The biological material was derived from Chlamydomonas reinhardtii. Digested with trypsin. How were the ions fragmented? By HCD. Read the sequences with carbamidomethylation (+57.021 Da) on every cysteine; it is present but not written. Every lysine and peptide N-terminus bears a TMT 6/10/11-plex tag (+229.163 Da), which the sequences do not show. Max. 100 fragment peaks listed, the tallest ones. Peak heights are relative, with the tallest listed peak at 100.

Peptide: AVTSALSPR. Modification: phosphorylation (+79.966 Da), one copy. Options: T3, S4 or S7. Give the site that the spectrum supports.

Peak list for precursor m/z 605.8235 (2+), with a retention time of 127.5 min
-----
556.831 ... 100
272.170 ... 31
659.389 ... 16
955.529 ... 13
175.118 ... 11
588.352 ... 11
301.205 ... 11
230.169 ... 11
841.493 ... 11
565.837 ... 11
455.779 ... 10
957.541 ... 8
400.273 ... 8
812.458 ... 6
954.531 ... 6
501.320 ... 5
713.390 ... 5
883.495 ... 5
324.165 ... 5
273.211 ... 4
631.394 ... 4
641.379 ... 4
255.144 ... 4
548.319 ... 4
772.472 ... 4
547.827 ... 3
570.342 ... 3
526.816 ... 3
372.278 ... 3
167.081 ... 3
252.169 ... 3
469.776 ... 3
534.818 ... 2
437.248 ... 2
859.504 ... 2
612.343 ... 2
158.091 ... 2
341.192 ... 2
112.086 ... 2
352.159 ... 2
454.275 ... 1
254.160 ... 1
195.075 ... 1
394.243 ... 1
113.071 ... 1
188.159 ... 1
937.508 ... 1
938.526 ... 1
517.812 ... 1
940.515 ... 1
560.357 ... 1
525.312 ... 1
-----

Agreement with b4+ at 588.352, b5+ at 659.389 and b6+ at 772.472 is found for S7 but not for S4. What is seen for b3+ at 501.320, b4+ at 588.352 and b5+ at 659.389 fits S7 and does not fit T3. Assigned site S7: AVTSALS(ph)PR.

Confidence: high, 99%
Fragment ions: 175.118 -> y1+ +R, 272.170 -> y2+ +P, 301.205 -> b1+ +A, 400.273 -> b2+ +V, 501.320 -> b3+ +T, 588.352 -> b4+ +S, 659.389 -> b5+ +A, 772.472 -> b6+ +L, 158.091 -> y1-NH3+, 254.160 -> y2-H2O+, 255.144 -> y2-NH3+, 341.192 -> y3-H3PO4+, 454.275 -> y4-H3PO4+, 525.312 -> y5-H3PO4+, 612.343 -> y6-H3PO4+, 713.390 -> y7-H3PO4+, 812.458 -> y8-H3PO4+, 570.342 -> b4-H2O+, 641.379 -> b5-H2O+, 841.493 -> b7-H3PO4+, 273.211 -> a1+, 372.278 -> a2+, 560.357 -> a4+, 631.394 -> a5+, 556.831 -> precursor-H3PO4++, 112.086 -> R-NH3 immonium, 230.169 -> intact tag